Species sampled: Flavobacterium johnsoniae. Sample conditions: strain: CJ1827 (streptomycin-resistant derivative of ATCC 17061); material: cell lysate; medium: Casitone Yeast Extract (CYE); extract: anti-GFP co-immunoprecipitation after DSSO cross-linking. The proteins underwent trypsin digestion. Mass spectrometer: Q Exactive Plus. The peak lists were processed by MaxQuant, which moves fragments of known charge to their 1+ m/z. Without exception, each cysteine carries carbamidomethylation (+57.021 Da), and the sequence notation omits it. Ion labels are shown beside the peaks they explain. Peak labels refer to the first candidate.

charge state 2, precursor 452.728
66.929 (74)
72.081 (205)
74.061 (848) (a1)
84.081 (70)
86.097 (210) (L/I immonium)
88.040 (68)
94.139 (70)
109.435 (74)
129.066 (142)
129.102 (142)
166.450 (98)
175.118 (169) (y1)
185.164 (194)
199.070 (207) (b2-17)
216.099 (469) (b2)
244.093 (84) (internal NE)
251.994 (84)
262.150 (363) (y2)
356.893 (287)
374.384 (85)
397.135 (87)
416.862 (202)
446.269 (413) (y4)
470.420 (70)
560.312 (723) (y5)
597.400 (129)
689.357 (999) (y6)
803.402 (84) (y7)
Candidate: TNENALSR (99%)
Modifications: none; Monoisotopic mass: 903.4410 Da; Intensity explained: 69%; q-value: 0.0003; Protein match: Membrane protein YfhO (SAMN05444388_105170, A0A1M5NYH9); Taxon: Flavobacterium johnsoniae; Measured neutral mass: 903.441 Da